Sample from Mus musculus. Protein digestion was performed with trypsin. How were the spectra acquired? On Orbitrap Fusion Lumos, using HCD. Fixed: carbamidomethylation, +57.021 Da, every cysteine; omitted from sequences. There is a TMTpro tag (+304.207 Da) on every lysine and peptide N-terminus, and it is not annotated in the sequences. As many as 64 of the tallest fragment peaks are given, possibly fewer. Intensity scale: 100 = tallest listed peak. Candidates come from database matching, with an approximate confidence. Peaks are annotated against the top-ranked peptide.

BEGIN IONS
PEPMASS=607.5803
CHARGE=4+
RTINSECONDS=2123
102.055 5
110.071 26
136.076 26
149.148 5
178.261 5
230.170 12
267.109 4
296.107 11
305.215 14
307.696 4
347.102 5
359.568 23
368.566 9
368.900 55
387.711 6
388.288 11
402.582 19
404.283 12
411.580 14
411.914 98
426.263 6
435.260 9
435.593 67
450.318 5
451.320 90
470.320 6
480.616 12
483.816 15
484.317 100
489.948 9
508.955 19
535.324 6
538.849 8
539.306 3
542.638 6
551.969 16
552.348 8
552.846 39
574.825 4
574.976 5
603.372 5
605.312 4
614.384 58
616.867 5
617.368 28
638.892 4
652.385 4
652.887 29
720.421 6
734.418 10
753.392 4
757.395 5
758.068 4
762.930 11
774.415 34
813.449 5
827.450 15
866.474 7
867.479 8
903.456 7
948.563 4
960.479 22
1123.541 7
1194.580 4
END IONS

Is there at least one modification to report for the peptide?
Nope.

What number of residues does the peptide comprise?
Length: 12 residues.

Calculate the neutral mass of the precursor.
2426.292 Da, where the mass equals 4 times (m/z − 1.00728).

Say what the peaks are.
- y1, 451.320
- y2, 614.384
- y2^2, 307.696
- y3, 774.415
- y3^2, 387.711
- y4, 903.456
- y5, 960.479
- y6, 1123.541
- y7, 1194.580
- b1, 404.283
- b2, 535.324
- b3^2, 484.317
- b4^2, 552.846
- b4^3, 368.900
- b5^2, 617.368
- b5^3, 411.914
- b6^2, 652.887
- b6^3, 435.593
- b7^2, 734.418
- b7^3, 489.948
- b8^2, 762.930
- b8^3, 508.955
- b9^2, 827.450
- b9^3, 551.969
- b10^3, 605.312
- y3-NH3, 757.395
- internal HE, 267.109
- internal GEC, 347.102
- imm. E, 102.055
- imm. H, 110.071
- imm. Y, 136.076
- cleaved tag, 305.215

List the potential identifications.
VMKHEAYGECYK, confident

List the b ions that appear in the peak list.
b1, b2, b3, b4, b5, b6, b7, b8, b9 and b10.

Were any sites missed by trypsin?
1, located after K3.